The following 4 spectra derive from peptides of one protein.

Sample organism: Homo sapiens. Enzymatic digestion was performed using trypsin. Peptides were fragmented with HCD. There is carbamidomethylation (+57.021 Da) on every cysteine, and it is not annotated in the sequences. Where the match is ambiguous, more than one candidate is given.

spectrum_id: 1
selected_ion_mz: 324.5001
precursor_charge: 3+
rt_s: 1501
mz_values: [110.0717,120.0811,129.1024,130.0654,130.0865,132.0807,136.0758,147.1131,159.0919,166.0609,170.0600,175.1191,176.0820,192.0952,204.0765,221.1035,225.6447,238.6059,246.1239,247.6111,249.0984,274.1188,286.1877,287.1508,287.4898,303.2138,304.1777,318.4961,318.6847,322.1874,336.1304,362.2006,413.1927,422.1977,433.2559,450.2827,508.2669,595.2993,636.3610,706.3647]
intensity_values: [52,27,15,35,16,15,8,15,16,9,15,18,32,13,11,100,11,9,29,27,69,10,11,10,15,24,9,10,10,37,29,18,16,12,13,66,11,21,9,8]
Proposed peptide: [-17.0265]-QHSWFRK, 99%
Peak identities: y_1 at 147.1131 | y_2 at 303.2138 | y_3 at 450.2827 | y_3(2+) at 225.6447 | y_4 at 636.3610 | y_4(2+) at 318.6847 | y_5(2+) at 362.2006 | y_6(3+) at 287.4898 | b_2 at 249.0984 | b_3 at 336.1304 | b_6(2+) at 413.1927 | y_1-H2O at 129.1024 | y_1-NH3 at 130.0865 | y_2-NH3 at 286.1877 | y_3-NH3 at 433.2559 | y_5-NH3 at 706.3647 | a_2 at 221.1035 | precursor-H2O(3+) at 318.4961 | internal SW-CO at 246.1239 | internal SW at 274.1188 | internal FR at 304.1777 | immonium H at 110.0717 | immonium F at 120.0811 | immonium W at 159.0919

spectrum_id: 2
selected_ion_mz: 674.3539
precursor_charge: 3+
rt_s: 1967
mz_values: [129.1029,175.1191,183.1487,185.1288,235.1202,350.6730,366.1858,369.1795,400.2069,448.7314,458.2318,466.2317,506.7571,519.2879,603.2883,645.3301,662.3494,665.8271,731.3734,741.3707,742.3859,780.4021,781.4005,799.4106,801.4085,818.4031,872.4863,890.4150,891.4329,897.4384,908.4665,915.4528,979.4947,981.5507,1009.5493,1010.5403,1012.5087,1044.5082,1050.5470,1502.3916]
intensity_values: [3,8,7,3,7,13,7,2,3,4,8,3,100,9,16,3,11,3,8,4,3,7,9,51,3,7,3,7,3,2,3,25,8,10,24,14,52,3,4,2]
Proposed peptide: HPPAEAPVPIPPSPDTKDR, 99%
Peak identities: y_1 at 175.1191 | y_4 at 519.2879 | y_6 at 731.3734 | y_6(2+) at 366.1858 | y_7 at 818.4031 | y_8 at 915.4528 | y_8(2+) at 458.2318 | y_9 at 1012.5087 | y_9(2+) at 506.7571 | b_2 at 235.1202 | b_6 at 603.2883 | b_7(2+) at 350.6730 | b_8 at 799.4106 | b_8(2+) at 400.2069 | b_9(2+) at 448.7314 | b_10 at 1009.5493 | y_8-H2O at 897.4384 | y_15-NH3(2+) at 801.4085 | b_8-H2O at 781.4005 | a_10 at 981.5507 | internal PAEA at 369.1795 | internal PPAEA at 466.2317

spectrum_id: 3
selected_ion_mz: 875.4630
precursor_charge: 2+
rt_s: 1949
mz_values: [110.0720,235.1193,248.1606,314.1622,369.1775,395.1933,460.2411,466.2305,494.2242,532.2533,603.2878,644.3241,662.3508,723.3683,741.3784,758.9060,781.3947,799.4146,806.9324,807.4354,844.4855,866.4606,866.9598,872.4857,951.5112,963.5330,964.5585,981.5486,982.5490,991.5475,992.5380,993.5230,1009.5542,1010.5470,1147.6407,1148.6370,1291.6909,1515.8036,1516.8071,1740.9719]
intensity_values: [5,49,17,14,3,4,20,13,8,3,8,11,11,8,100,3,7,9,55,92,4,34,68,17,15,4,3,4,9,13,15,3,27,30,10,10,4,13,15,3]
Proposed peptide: HPPAEAPVPIPPSPDTK, 99%
Peak identities: y_2 at 248.1606 | y_4 at 460.2411 | y_6 at 644.3241 | y_7 at 741.3784 | y_9 at 951.5112 | y_11 at 1147.6407 | y_15 at 1515.8036 | y_16(2+) at 806.9324 | b_2 at 235.1193 | b_5 at 532.2533 | b_6 at 603.2878 | b_8 at 799.4146 | b_10 at 1009.5542 | y_7-H2O at 723.3683 | b_3-H2O at 314.1622 | b_8-H2O at 781.3947 | b_10-H2O at 991.5475 | a_10 at 981.5486 | precursor-H2O(2+) at 866.4606 | precursor-NH3(2+) at 866.9598 | internal PAEA at 369.1775 | internal PPAE at 395.1933 | internal PPAEA at 466.2305 | internal PPSPD at 494.2242 | immonium H at 110.0720 | y_16(2+) 13C at 807.4354 | y_11 13C at 1148.6370 | y_15 13C at 1516.8071

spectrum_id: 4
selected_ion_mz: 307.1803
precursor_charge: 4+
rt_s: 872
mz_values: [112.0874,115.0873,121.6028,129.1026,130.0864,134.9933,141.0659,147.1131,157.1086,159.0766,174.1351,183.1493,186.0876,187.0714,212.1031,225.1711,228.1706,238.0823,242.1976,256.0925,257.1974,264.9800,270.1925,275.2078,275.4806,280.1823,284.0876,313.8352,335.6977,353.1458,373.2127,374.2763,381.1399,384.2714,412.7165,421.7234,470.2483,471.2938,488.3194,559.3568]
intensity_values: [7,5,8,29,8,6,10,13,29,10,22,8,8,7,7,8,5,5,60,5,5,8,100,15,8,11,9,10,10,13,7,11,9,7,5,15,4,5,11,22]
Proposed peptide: RIPNGEANVKK, 99%
Peak identities: y_1 at 147.1131 | y_2 at 275.2078 | y_3 at 374.2763 | y_4 at 488.3194 | y_5 at 559.3568 | y_5(2+) at 280.1823 | y_7(2+) at 373.2127 | b_2 at 270.1925 | y_1-H2O at 129.1026 | y_1-NH3 at 130.0864 | y_2-H2O at 257.1974 | y_4-NH3 at 471.2938 | y_6-H2O(2+) at 335.6977 | y_8-NH3(2+) at 421.7234 | y_9-NH3(2+) at 470.2483 | a_2 at 242.1976 | internal GE-CO at 159.0766 | internal AN at 186.0876 | internal GE at 187.0714 | internal PN at 212.1031 | internal VK at 228.1706 | immonium R-NH3 at 112.0874

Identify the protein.
Serine/threonine-protein kinase STK11 (STK11, Q15831).

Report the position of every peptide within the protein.
RIPNGEANVKK (87-97), QHSWFRK (305-311), HPPAEAPVPIPPSPDTK (313-329), HPPAEAPVPIPPSPDTKDR (313-331).

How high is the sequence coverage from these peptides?
Coverage = 37/433 residues = 9%.